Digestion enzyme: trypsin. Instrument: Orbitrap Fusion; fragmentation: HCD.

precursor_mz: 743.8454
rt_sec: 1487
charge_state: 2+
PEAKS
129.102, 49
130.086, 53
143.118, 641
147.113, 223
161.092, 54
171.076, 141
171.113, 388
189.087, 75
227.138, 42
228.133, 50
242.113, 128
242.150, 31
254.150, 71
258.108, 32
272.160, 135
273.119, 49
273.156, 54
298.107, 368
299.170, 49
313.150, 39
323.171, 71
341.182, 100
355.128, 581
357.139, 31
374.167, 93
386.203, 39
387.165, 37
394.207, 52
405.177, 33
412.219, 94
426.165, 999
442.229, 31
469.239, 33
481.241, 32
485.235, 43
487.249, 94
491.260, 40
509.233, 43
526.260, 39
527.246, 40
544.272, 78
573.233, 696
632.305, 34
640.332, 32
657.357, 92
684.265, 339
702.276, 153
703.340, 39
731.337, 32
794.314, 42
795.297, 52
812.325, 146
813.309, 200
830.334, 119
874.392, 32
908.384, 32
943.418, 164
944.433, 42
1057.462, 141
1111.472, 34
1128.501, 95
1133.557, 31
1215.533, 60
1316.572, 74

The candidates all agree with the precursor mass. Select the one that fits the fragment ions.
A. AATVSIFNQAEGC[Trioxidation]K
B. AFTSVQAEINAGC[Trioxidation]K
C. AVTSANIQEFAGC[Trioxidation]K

C fits best.

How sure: strong
Identified fragments: y1-H2O = 129.102 | y1-NH3 = 130.086 | a2 = 143.118 | y1 = 147.113 | internal TS-CO = 161.092 | internal TS-H2O = 171.076 | b2 = 171.113 | internal TS = 189.087 | internal NI = 228.133 | internal IQ = 242.150 | b3-H2O = 254.150 | internal QE = 258.108 | b3 = 272.160 | internal SAN = 273.119 | y2 = 298.107 | internal ANI = 299.170 | b4-H2O = 341.182 | y3 = 355.128 | internal TSAN = 374.167 | internal SANI = 386.203 | internal QEF-H2O = 387.165 | internal QEF = 405.177 | b5-H2O = 412.219 | y4 = 426.165 | internal NIQE = 485.235 | b6-H2O = 526.260 | b6-NH3 = 527.246 | b6 = 544.272 | y5 = 573.233 | b7-NH3 = 640.332 | b7 = 657.357 | y6-H2O = 684.265 | y6 = 702.276 | y7-H2O = 812.325 | y7-NH3 = 813.309 | y7 = 830.334 | y8 = 943.418 | y9 = 1057.462 | y10-NH3 = 1111.472 | y10 = 1128.501 | y11 = 1215.533 | y12 = 1316.572